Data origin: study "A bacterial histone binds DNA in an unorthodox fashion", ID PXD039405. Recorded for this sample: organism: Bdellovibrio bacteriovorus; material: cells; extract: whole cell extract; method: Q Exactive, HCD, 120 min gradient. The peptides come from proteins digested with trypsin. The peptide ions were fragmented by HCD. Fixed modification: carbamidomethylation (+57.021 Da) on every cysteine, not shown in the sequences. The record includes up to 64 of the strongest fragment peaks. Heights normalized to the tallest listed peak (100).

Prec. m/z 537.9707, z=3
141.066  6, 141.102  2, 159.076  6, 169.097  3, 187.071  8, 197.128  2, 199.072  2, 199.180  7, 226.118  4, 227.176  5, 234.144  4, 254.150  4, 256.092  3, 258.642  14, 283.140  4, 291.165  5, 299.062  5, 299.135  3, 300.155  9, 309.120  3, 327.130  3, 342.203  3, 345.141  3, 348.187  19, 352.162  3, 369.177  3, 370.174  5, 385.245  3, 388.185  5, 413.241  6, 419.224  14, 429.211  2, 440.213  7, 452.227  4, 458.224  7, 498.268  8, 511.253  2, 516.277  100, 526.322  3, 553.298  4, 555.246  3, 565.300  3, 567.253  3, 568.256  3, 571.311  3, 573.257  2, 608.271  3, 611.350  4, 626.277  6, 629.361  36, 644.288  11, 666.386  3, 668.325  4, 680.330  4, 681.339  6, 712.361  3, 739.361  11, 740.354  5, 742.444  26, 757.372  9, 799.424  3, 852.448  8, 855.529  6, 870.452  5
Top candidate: ADGTLADLLILPAGGSK [0.99]
Chemical formula: C71H122N18O24
Calculated monoisotopic mass: 1610.8879 Da
Error: +1.4 ppm
Explained intensity: 78%
Bonds covered: 12 of 16
Neutral mass: 1610.890 Da
Marked peaks:
234.144 → y2
291.165 → y3
348.187 → y4
419.224 → y5
516.277 → y6
258.642 → y6^2
629.361 → y7
742.444 → y8
855.529 → y9
187.071 → b2
345.141 → b4
458.224 → b5
644.288 → b7
757.372 → b8
870.452 → b9
498.268 → y6-H2O
611.350 → y7-H2O
327.130 → b4-H2O
440.213 → b5-H2O
511.253 → b6-H2O
626.277 → b7-H2O
739.361 → b8-H2O
852.448 → b9-H2O
159.076 → a2
141.102 → int(PA-CO)
169.097 → int(PA)
199.180 → int(LL-CO)
226.118 → int(PAG)
227.176 → int(LL)
283.140 → int(PAGG)
300.155 → int(LAD)
342.203 → int(DLL)
370.174 → int(PAGGS)
413.241 → int(LADL)